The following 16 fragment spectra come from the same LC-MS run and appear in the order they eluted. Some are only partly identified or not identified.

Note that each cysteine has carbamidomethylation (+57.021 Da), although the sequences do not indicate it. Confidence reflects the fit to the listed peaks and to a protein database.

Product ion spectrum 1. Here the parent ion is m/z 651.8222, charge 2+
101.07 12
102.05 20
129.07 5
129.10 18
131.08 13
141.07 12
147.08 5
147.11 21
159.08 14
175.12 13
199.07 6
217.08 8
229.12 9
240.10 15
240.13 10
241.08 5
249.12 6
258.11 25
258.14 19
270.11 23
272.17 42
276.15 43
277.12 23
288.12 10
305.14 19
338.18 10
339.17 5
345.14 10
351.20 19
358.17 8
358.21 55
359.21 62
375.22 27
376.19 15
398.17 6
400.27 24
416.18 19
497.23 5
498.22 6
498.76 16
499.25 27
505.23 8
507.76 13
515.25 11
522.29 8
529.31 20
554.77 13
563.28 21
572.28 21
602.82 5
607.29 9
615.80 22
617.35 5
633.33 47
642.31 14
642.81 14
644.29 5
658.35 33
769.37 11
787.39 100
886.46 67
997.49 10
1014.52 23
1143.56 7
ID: ASEQVEEEKPR isolated at M+1 99%
Calculated monoisotopic mass: 1300.6259 Da; Matched intensity: 63%; Order taken from the database: none
Annotation: 175.12 (y1) | 272.17 (y2) | 400.27 (y3) | 529.31 (y4) | 658.35 (y5) | 787.39 (y6) | 886.46 (y7) | 1014.52 (y8) | 507.76 (y8²⁺) | 1143.56 (y9) | 572.28 (y9²⁺) | 615.80 (y10²⁺) | 159.08 (b2) | 288.12 (b3) | 416.18 (b4) | 515.25 (b5) | 644.29 (b6) | 997.49 (y8-NH3) | 498.76 (y8-H2O²⁺) | 499.25 (y8-NH3²⁺) | 563.28 (y9-H2O²⁺) | 607.29 (y10-NH3²⁺) | 141.07 (b2-H2O) | 270.11 (b3-H2O) | 398.17 (b4-H2O) | 497.23 (b5-H2O) | 498.22 (b5-NH3) | 131.08 (a2) | 642.31 (precursor-H2O²⁺) | 642.81 (precursor-NH3²⁺) | 199.07 (internal SE-H2O) | 217.08 (internal SE) | 229.12 (internal VE) | 240.10 (internal EQ-H2O) | 240.13 (internal EK-H2O) | 258.11 (internal EQ) | 258.14 (internal EK) | 345.14 (internal SEQ) | 101.07 (immonium Q) | 102.05 (immonium E)

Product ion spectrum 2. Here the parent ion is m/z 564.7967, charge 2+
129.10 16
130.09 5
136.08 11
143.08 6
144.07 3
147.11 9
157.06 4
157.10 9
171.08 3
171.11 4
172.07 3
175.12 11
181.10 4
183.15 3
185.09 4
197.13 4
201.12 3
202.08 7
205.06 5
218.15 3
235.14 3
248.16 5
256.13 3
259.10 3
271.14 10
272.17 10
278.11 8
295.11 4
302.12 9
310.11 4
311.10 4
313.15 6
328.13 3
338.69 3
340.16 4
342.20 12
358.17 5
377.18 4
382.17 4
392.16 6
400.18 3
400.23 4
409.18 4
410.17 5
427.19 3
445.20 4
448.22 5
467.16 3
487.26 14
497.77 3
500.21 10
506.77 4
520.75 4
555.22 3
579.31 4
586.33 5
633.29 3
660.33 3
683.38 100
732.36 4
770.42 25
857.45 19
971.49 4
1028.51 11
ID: VGNSSPVSQPR isolated at M+1 99%
Calculated monoisotopic mass: 1126.5731 Da; Matched intensity: 62%; Order taken from the database: none
Annotation: 175.12 (y1) | 272.17 (y2) | 400.23 (y3) | 487.26 (y4) | 586.33 (y5) | 683.38 (y6) | 342.20 (y6²⁺) | 770.42 (y7) | 857.45 (y8) | 971.49 (y9) | 1028.51 (y10) | 157.10 (b2) | 271.14 (b3) | 358.17 (b4) | 445.20 (b5) | 340.16 (b4-H2O) | 427.19 (b5-H2O) | 129.10 (a2) | 172.07 (internal GN) | 185.09 (internal SP) | 197.13 (internal PV) | 202.08 (internal NS) | 259.10 (internal GNS) | 313.15 (internal SQP)

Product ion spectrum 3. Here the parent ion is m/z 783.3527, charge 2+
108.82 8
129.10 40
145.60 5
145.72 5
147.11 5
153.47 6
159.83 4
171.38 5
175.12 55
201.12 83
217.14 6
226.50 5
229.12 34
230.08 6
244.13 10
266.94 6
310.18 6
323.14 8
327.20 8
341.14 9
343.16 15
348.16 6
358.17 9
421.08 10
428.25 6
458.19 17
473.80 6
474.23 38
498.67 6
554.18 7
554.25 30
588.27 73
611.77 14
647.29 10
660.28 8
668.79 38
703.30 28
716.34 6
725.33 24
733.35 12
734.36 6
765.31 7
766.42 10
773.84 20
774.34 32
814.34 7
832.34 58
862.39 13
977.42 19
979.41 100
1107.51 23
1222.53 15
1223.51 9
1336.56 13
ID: DINDKFEDNPSDR isolated at M+1 99%
Calculated monoisotopic mass: 1563.6801 Da; Matched intensity: 79%; Taxon: Marchantia polymorpha; Order taken from the database: P10-D12
Annotation: 175.12 (y1) | 474.23 (y4) | 588.27 (y5) | 703.30 (y6) | 832.34 (y7) | 979.41 (y8) | 1107.51 (y9) | 554.25 (y9²⁺) | 1222.53 (y10) | 611.77 (y10²⁺) | 1336.56 (y11) | 668.79 (y11²⁺) | 725.33 (y12²⁺) | 229.12 (b2) | 343.16 (b3) | 458.19 (b4) | 733.35 (b6) | 862.39 (b7) | 977.42 (b8) | 814.34 (y7-H2O) | 660.28 (y11-NH3²⁺) | 716.34 (b6-NH3) | 358.17 (b6-H2O²⁺) | 201.12 (a2) | 773.84 (precursor-H2O²⁺) | 774.34 (precursor-NH3²⁺) | 230.08 (internal ND) | 244.13 (internal DK)

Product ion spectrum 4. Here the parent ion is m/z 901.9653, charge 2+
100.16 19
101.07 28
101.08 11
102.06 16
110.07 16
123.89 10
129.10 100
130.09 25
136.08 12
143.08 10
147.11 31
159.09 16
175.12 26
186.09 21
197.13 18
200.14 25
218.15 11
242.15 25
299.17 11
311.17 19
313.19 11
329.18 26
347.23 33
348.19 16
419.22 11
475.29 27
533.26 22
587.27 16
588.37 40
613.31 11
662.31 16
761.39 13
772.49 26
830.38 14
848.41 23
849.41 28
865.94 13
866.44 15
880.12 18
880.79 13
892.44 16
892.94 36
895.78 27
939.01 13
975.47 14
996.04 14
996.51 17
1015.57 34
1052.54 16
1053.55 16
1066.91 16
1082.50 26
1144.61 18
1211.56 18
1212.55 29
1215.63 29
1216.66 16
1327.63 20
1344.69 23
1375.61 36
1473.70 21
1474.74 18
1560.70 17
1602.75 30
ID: AKEEEAENEALLQSLK isolated at M+1 99%
Calculated monoisotopic mass: 1800.9105 Da; Matched intensity: 43%; Order taken from the database: N8-E9, A10-L11, S14-L15
Annotation: 147.11 (y1) | 347.23 (y3) | 475.29 (y4) | 588.37 (y5) | 772.49 (y7) | 1015.57 (y9) | 1144.61 (y10) | 1344.69 (y12) | 865.94 (y15²⁺) | 200.14 (b2) | 329.18 (b3) | 587.27 (b5) | 1327.63 (b12) | 129.10 (y1-H2O) | 130.09 (y1-NH3) | 311.17 (b3-H2O) | 892.44 (precursor-H2O²⁺) | 892.94 (precursor-NH3²⁺) | 101.07 (immonium Q) | 102.06 (immonium E) | 866.44 (y15²⁺ 13C)

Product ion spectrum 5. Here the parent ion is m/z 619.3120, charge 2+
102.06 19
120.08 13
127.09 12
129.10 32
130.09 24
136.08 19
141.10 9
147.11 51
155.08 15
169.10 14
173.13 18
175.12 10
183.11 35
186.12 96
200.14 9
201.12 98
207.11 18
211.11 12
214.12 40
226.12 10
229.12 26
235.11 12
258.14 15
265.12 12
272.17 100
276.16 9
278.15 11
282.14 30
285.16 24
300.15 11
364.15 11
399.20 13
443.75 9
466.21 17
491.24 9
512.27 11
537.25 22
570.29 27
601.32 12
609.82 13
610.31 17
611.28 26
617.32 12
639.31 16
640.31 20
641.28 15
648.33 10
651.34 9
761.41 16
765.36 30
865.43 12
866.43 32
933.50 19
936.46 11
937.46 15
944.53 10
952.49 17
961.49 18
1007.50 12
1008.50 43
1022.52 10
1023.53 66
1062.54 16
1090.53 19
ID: EVAATNIAGMMK isolated at M+2 99%
Calculated monoisotopic mass: 1234.6050 Da; Matched intensity: 34%; Order taken from the database: E1-V2, T5-I7, G9-M10
Annotation: 147.11 (y1) | 278.15 (y2) | 466.21 (y4) | 537.25 (y5) | 865.43 (y8) | 936.46 (y9) | 1007.50 (y10) | 229.12 (b2) | 300.15 (b3) | 129.10 (y1-H2O) | 130.09 (y1-NH3) | 211.11 (b2-H2O) | 282.14 (b3-H2O) | 102.06 (a1) | 201.12 (a2) | 866.43 (y8 13C) | 937.46 (y9 13C) | 1008.50 (y10 13C)

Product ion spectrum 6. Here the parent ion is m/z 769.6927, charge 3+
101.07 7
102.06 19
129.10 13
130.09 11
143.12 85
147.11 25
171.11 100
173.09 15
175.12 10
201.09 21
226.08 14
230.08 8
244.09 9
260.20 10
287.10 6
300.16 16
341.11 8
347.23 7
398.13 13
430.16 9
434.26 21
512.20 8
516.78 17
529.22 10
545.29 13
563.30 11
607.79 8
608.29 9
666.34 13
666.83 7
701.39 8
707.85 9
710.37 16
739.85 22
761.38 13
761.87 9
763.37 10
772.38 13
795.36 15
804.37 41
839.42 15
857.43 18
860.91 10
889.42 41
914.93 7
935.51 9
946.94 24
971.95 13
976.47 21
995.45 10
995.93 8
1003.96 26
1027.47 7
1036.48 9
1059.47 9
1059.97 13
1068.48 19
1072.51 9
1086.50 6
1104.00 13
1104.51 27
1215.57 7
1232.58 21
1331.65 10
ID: VAENDGLEM(ox)VQQHEFESSIK isolated at M+1 99%
Calculated monoisotopic mass: 2305.0532 Da; Matched intensity: 82%; Order taken from the database: none
Annotation: 147.11 (y1) | 260.20 (y2) | 347.23 (y3) | 434.26 (y4) | 563.30 (y5) | 710.37 (y6) | 839.42 (y7) | 976.47 (y8) | 1232.58 (y10) | 1331.65 (y11) | 666.34 (y11²⁺) | 739.85 (y12²⁺) | 804.37 (y13²⁺) | 860.91 (y14²⁺) | 889.42 (y15²⁺) | 946.94 (y16²⁺) | 1003.96 (y17²⁺) | 1068.48 (y18²⁺) | 1104.00 (y19²⁺) | 171.11 (b2) | 300.16 (b3) | 529.22 (b5) | 129.10 (y1-H2O) | 130.09 (y1-NH3) | 545.29 (y5-H2O) | 1215.57 (y10-NH3) | 607.79 (y10-H2O²⁺) | 608.29 (y10-NH3²⁺) | 707.85 (y12-CH4SO²⁺) | 795.36 (y13-H2O²⁺) | 857.43 (y15-CH4SO²⁺) | 971.95 (y17-CH4SO²⁺) | 995.45 (y17-NH3²⁺) | 1036.48 (y18-CH4SO²⁺) | 1059.47 (y18-H2O²⁺) | 1059.97 (y18-NH3²⁺) | 512.20 (b5-NH3) | 143.12 (a2) | 173.09 (internal AE-CO) | 201.09 (internal AE) | 226.08 (internal EN-H2O) | 230.08 (internal ND) | 244.09 (internal EN) | 287.10 (internal NDG) | 430.16 (internal AEND) | 101.07 (immonium Q) | 102.06 (immonium E)

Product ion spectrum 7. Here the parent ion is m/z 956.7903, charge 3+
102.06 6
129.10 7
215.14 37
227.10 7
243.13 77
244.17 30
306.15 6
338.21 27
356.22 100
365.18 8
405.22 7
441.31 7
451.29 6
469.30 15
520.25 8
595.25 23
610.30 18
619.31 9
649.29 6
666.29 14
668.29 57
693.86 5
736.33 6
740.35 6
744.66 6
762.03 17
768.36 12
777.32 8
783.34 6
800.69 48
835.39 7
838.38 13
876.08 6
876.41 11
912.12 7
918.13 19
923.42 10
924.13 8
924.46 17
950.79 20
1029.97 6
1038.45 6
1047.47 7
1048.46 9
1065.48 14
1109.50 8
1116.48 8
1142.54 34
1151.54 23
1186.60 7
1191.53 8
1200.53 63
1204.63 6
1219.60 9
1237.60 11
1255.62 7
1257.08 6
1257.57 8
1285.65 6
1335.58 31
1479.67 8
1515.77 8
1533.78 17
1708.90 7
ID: EILLPAHVDESVTEPEADKEAPSS(ph)PK 75%; else EILLPAHVDESVTEPEADKEAPS(ph)SPK 20%
Same sequence; the site is what is uncertain.
Taxon: Marchantia polymorpha
Annotation (first sequence): 244.17 (y2) | 595.25 (y5) | 666.29 (y6) | 923.42 (y8) | 1038.45 (y9) | 1335.58 (y12) | 668.29 (y12²⁺) | 783.34 (y14²⁺) | 1116.48 (y20²⁺) | 1200.53 (y22²⁺) | 1257.08 (y23²⁺) | 838.38 (y23³⁺) | 876.08 (y24³⁺) | 243.13 (b2) | 356.22 (b3) | 469.30 (b4) | 1204.63 (b11) | 1533.78 (b14) | 129.10 (y1-H2O) | 777.32 (y7-H2O) | 1237.60 (y12-H3PO4) | 619.31 (y12-H3PO4²⁺) | 1151.54 (y22-H3PO4²⁺) | 1191.53 (y22-H2O²⁺) | 338.21 (b3-H2O) | 451.29 (b4-H2O) | 1186.60 (b11-H2O) | 693.86 (b13-H2O²⁺) | 1515.77 (b14-H2O) | 102.06 (a1) | 215.14 (a2) | 441.31 (a4) | 924.13 (precursor-H3PO4³⁺) | 950.79 (precursor-H2O³⁺) | 227.10 (internal EP) | 306.15 (internal PAH) | 405.22 (internal PAHV) | 520.25 (internal PAHVD) | 649.29 (internal PAHVDE) | 924.46 (precursor-H3PO4³⁺ 13C)

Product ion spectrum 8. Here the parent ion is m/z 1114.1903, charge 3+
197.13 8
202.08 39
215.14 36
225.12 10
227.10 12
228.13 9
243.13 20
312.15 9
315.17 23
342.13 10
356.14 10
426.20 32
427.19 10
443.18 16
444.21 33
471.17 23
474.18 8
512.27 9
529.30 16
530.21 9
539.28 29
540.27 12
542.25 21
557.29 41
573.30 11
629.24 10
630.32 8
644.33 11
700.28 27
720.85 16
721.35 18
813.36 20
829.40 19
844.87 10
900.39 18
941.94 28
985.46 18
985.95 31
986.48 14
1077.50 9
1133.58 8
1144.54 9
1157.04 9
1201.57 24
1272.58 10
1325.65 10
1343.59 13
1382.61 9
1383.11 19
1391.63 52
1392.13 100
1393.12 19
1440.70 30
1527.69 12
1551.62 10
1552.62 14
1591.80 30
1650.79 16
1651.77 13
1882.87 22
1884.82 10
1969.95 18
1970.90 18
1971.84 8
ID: EISNLPEDESAAISPEESPAAGSEVSSIHEEK isolated at M+2 90%
Calculated monoisotopic mass: 3337.5321 Da; Matched intensity: 68%; Taxon: Marchantia polymorpha; Order taken from the database: E1-I2, S3-N4, P6-I13, P15-S18, P19-A21, S23-V25, S26-I28, H29-K32
Annotation: 542.25 (y4) | 829.40 (y7) | 1144.54 (y10) | 1201.57 (y11) | 1440.70 (y14) | 720.85 (y14²⁺) | 1882.87 (y18) | 941.94 (y18²⁺) | 985.46 (y19²⁺) | 1391.63 (y27²⁺) | 243.13 (b2) | 444.21 (b4) | 557.29 (b5) | 1382.61 (y27-H2O²⁺) | 1383.11 (y27-NH3²⁺) | 225.12 (b2-H2O) | 312.15 (b3-H2O) | 426.20 (b4-H2O) | 427.19 (b4-NH3) | 539.28 (b5-H2O) | 540.27 (b5-NH3) | 215.14 (a2) | 529.30 (a5) | 202.08 (internal SN) | 227.10 (internal PE) | 228.13 (internal NL) | 315.17 (internal ISN) | 342.13 (internal PED) | 356.14 (internal PEE) | 443.18 (internal SPEE) | 471.17 (internal PEDE) | 629.24 (internal PEDESA) | 721.35 (y14²⁺ 13C) | 985.95 (y19²⁺ 13C) | 1392.13 (y27²⁺ 13C)

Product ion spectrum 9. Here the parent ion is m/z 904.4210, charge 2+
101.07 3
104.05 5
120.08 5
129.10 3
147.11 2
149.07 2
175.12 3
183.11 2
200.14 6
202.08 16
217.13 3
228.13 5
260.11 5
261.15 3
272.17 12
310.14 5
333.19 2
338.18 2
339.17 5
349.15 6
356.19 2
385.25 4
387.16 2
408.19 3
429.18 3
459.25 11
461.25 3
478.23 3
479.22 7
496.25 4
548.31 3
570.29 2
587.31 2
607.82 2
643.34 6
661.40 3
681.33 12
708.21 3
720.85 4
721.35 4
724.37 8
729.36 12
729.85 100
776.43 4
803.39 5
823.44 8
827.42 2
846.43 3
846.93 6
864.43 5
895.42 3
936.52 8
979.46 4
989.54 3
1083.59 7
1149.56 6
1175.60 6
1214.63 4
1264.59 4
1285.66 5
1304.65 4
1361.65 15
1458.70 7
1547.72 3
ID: MQNEEGENVDLYIPR isolated at M+1 90%
Calculated monoisotopic mass: 1805.8254 Da; Matched intensity: 14%; Order taken from the database: M1-Q2, N3-E4, G6-E7, N8-V9
Annotation: 175.12 (y1) | 272.17 (y2) | 385.25 (y3) | 548.31 (y4) | 661.40 (y5) | 776.43 (y6) | 989.54 (y8) | 1175.60 (y10) | 1304.65 (y11) | 1547.72 (y13) | 260.11 (b2) | 101.07 (immonium Q) | 104.05 (immonium M)

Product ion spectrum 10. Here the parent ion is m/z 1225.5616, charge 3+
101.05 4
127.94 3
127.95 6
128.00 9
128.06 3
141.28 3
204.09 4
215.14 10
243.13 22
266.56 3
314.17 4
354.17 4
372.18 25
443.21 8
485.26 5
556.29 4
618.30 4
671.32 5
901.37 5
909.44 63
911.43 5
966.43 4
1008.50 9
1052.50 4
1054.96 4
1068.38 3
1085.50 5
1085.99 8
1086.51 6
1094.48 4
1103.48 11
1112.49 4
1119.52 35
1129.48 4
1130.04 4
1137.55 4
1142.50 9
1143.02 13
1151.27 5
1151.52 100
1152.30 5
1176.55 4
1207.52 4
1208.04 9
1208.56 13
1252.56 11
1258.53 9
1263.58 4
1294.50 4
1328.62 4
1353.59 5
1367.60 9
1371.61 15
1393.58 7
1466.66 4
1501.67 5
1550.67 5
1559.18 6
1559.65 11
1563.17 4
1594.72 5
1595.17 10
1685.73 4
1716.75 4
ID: IEELADDDTQQLPPSHAQAM(ox)VDDEVPSTASSGFR isolated at M+2 85%
Calculated monoisotopic mass: 3671.6533 Da; Matched intensity: 73%; Order taken from the database: I1-E2, T9-Q11, P13-M20, P26-R34
Annotation: 909.44 (y9) | 1008.50 (y10) | 1137.55 (y11) | 1252.56 (y12) | 1367.60 (y13) | 1466.66 (y14) | 1151.52 (y22²⁺) | 1208.04 (y23²⁺) | 1501.67 (y28²⁺) | 1559.18 (y29²⁺) | 1594.72 (y30²⁺) | 243.13 (b2) | 372.18 (b3) | 485.26 (b4) | 556.29 (b5) | 671.32 (b6) | 901.37 (b8) | 1258.53 (b11) | 1371.61 (b12) | 1119.52 (y11-H2O) | 1094.48 (y21-NH3²⁺) | 1142.50 (y22-H2O²⁺) | 1143.02 (y22-NH3²⁺) | 1263.58 (y24-NH3²⁺) | 1550.67 (y29-NH3²⁺) | 354.17 (b3-H2O) | 1112.49 (b10-H2O) | 1353.59 (b12-H2O) | 1595.17 (b30-H2O²⁺) | 215.14 (a2) | 314.17 (internal ELA) | 443.21 (internal EELA) | 618.30 (internal PPSHAQ)

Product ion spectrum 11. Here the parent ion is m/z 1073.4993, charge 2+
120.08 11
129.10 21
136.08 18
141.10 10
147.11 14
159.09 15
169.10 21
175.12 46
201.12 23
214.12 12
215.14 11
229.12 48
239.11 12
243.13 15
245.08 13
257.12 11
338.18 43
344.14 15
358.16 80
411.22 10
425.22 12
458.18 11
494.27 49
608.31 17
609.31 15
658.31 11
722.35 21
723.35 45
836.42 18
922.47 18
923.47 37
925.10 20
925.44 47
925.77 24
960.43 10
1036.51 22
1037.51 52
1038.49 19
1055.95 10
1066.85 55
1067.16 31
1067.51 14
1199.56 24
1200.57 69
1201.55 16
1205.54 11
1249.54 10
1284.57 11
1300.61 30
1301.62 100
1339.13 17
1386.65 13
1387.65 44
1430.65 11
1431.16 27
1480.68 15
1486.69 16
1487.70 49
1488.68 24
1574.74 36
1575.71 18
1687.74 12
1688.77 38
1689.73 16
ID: IDEVNSWTYNSINN(deam)GVYR isolated at M+1 70%; else IDEVNSWTYNSIN(deam)NGVYR isolated at M+1 15%
Taxon: Marchantia polymorpha
Annotation (first sequence): 175.12 (y1) | 338.18 (y2) | 494.27 (y4) | 609.31 (y5) | 723.35 (y6) | 836.42 (y7) | 923.47 (y8) | 1037.51 (y9) | 1200.57 (y10) | 1301.62 (y11) | 1487.70 (y12) | 1574.74 (y13) | 1688.77 (y14) | 229.12 (b2) | 358.16 (b3) | 658.31 (b6) | 1284.57 (y11-NH3) | 1205.54 (b10-NH3) | 201.12 (a2) | 214.12 (internal VN) | 245.08 (internal DE) | 344.14 (internal DEV) | 136.08 (immonium Y) | 159.09 (immonium W)

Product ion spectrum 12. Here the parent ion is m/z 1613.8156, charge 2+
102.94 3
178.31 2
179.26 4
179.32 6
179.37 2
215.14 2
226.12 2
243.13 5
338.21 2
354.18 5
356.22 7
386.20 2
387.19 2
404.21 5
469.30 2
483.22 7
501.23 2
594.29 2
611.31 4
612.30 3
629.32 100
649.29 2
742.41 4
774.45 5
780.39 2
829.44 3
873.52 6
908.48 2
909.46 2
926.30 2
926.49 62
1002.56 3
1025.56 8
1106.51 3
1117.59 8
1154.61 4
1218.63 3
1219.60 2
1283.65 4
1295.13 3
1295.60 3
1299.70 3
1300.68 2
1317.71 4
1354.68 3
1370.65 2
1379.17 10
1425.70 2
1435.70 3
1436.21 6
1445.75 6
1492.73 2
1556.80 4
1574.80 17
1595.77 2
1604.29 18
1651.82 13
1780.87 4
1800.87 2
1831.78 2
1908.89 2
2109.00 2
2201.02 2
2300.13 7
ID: EIILPAHVEDTVQEPEAAEEVPSIPQQEK isolated at M+1 99%
Calculated monoisotopic mass: 3224.6089 Da; Matched intensity: 89%; Taxon: Marchantia polymorpha; Order taken from the database: E1-I2, P5-A6, P15-E16, P25-Q26, Q27-K29
Annotation: 404.21 (y3) | 629.32 (y5) | 742.41 (y6) | 829.44 (y7) | 926.49 (y8) | 1025.56 (y9) | 1154.61 (y10) | 1283.65 (y11) | 1354.68 (y12) | 1425.70 (y13) | 1651.82 (y15) | 1780.87 (y16) | 1908.89 (y17) | 1295.13 (y23²⁺) | 1379.17 (y25²⁺) | 1435.70 (y26²⁺) | 243.13 (b2) | 356.22 (b3) | 469.30 (b4) | 774.45 (b7) | 873.52 (b8) | 1002.56 (b9) | 1117.59 (b10) | 1218.63 (b11) | 1317.71 (b12) | 1445.75 (b13) | 1574.80 (b14) | 2300.13 (b21) | 386.20 (y3-H2O) | 387.19 (y3-NH3) | 611.31 (y5-H2O) | 612.30 (y5-NH3) | 908.48 (y8-H2O) | 909.46 (y8-NH3) | 1370.65 (y25-NH3²⁺) | 338.21 (b3-H2O) | 1299.70 (b12-H2O) | 1556.80 (b14-H2O) | 215.14 (a2) | 1604.29 (precursor-H2O²⁺) | 226.12 (internal PQ) | 354.18 (internal PQQ) | 483.22 (internal PQQE) | 649.29 (internal PAHVED) | 1436.21 (y26²⁺ 13C)

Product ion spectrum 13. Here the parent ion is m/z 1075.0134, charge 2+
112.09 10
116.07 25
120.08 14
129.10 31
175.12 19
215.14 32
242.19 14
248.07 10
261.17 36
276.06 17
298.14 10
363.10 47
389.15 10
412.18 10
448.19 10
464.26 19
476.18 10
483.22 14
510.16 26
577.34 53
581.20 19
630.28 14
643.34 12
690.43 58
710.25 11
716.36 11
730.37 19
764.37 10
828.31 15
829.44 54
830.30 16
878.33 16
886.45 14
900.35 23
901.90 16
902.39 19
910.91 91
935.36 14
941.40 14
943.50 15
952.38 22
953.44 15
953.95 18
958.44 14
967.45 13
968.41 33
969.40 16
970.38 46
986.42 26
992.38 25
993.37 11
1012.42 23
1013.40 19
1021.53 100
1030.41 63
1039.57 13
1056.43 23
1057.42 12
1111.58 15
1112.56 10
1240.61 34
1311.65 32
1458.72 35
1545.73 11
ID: LKADQSSVGGPAEAFSCDIVP isolated at M+1 90%
Calculated monoisotopic mass: 2147.0205 Da; Matched intensity: 38%; Taxon: Marchantia polymorpha; Order taken from the database: L1-K2, A3-S6, G10-A12, C17-D18
Annotation: 116.07 (y1) | 215.14 (y2) | 242.19 (b2) | 643.34 (b6) | 730.37 (b7) | 829.44 (b8) | 886.45 (b9) | 1111.58 (b12) | 1240.61 (b13) | 1311.65 (b14) | 1458.72 (b15) | 1545.73 (b16) | 910.91 (b18²⁺) | 967.45 (b19²⁺) | 764.37 (b16-H2O²⁺) | 901.90 (b18-H2O²⁺) | 902.39 (b18-NH3²⁺) | 958.44 (b19-H2O²⁺) | 298.14 (internal PAE) | 363.10 (internal SCD) | 389.15 (internal CDI) | 476.18 (internal SCDI) | 510.16 (internal FSCD) | 120.08 (immonium F)

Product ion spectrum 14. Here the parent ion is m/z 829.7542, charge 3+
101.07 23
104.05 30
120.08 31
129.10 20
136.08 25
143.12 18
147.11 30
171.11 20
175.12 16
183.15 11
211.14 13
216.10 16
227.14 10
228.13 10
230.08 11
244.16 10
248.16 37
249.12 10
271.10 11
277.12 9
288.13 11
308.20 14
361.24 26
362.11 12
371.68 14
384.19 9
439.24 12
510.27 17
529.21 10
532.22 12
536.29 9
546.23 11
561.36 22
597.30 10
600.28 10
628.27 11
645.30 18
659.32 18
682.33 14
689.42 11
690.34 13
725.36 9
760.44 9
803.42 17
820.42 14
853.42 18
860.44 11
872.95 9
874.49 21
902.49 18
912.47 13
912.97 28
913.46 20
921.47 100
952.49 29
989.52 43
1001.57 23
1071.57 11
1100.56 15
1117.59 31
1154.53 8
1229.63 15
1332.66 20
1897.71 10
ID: AVSNCLPPLMASQQDNAQSLLTK isolated at M+1 99%
Calculated monoisotopic mass: 2485.2305 Da; Matched intensity: 62%; Order taken from the database: A1-V2, S3-C5, P8-L9, M10-A11, S12-Q13, S19-L20
Annotation: 147.11 (y1) | 248.16 (y2) | 361.24 (y3) | 561.36 (y5) | 689.42 (y6) | 760.44 (y7) | 874.49 (y8) | 989.52 (y9) | 1117.59 (y10) | 1332.66 (y12) | 872.95 (y16²⁺) | 921.47 (y17²⁺) | 171.11 (b2) | 532.22 (b5) | 645.30 (b6) | 952.49 (b9) | 129.10 (y1-H2O) | 1100.56 (y10-NH3) | 912.47 (y17-H2O²⁺) | 912.97 (y17-NH3²⁺) | 628.27 (b6-NH3) | 143.12 (a2) | 183.15 (internal LP-CO) | 211.14 (internal LP) | 216.10 (internal SQ) | 308.20 (internal LPP) | 362.11 (internal SNC) | 439.24 (internal PPLM) | 510.27 (internal PPLMA) | 597.30 (internal PPLMAS) | 101.07 (immonium Q) | 104.05 (immonium M)

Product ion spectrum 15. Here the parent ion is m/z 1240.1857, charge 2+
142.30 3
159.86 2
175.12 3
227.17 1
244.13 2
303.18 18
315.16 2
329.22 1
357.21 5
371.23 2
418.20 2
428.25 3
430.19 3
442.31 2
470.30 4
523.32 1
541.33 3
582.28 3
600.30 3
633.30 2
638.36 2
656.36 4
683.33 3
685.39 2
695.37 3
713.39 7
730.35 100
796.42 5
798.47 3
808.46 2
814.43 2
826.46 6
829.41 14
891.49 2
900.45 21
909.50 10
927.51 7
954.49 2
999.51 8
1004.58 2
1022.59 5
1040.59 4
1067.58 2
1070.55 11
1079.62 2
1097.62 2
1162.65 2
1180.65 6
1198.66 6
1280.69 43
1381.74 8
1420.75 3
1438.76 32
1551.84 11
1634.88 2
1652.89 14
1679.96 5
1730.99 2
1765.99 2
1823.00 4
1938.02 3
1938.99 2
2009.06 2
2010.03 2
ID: ILSGVADGLTLGTPIAVAVPNTDQR isolated at M+1 99%
Calculated monoisotopic mass: 2477.3490 Da; Matched intensity: 86%; Taxon: Marchantia polymorpha; Order taken from the database: S3-G4, P14-I15, N21-T22
Annotation: 175.12 (y1) | 303.18 (y2) | 418.20 (y3) | 633.30 (y5) | 730.35 (y6) | 829.41 (y7) | 900.45 (y8) | 999.51 (y9) | 1070.55 (y10) | 1280.69 (y12) | 1381.74 (y13) | 1438.76 (y14) | 1551.84 (y15) | 1652.89 (y16) | 1765.99 (y17) | 1823.00 (y18) | 1938.02 (y19) | 2009.06 (y20) | 227.17 (b2) | 371.23 (b4) | 470.30 (b5) | 541.33 (b6) | 656.36 (b7) | 826.46 (b9) | 927.51 (b10) | 1040.59 (b11) | 1097.62 (b12) | 1198.66 (b13) | 1420.75 (y14-H2O) | 1634.88 (y16-H2O) | 523.32 (b6-H2O) | 695.37 (b8-H2O) | 808.46 (b9-H2O) | 909.50 (b10-H2O) | 1022.59 (b11-H2O) | 1180.65 (b13-H2O) | 1730.99 (b19-H2O) | 798.47 (a9) | 244.13 (internal SGV) | 315.16 (internal SGVA) | 357.21 (internal LSGV)

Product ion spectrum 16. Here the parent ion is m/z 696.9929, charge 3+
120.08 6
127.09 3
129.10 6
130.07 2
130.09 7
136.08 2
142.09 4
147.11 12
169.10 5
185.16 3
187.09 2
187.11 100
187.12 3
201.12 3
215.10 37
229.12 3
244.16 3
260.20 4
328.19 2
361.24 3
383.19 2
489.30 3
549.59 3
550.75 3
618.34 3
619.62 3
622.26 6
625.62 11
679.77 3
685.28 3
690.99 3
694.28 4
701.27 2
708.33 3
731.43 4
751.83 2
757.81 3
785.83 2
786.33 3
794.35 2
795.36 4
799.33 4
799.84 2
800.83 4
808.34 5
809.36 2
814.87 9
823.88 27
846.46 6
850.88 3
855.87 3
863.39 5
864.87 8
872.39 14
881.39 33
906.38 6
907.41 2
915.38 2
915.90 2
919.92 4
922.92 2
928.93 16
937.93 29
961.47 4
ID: DVLDGSSLGFVDDLEQTLK and a calcium ion in place of two protons (+37.947 Da), position not fixed by the fragments 90%
Annotation: 147.11 (y1) | 260.20 (y2) | 361.24 (y3) | 489.30 (y4) | 618.34 (y5) | 731.43 (y6) | 846.46 (y7) | 823.88 (y15²⁺) | 881.39 (y16²⁺) | 937.93 (y17²⁺) | 625.62 (y17³⁺) | 215.10 (b2) | 328.19 (b3) | 129.10 (y1-H2O) | 130.09 (y1-NH3) | 814.87 (y15-H2O²⁺) | 872.39 (y16-H2O²⁺) | 928.93 (y17-H2O²⁺) | 187.11 (a2) | 690.99 (precursor-H2O³⁺) | 201.12 (internal SL) | 229.12 (internal LD) | 120.08 (immonium F)

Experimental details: organism=Marchantia polymorpha. Conditions of this sample: run type: fraction series; material: thallus with rhizoids; pooled conditions: Tak-1, Tak-2, Mpfer-1, Mpmri-1; extract: strong cation exchange fractionation; fraction: SCX fraction 5. The digesting enzyme was trypsin. Instrument: Q Exactive Plus; fragmentation: HCD.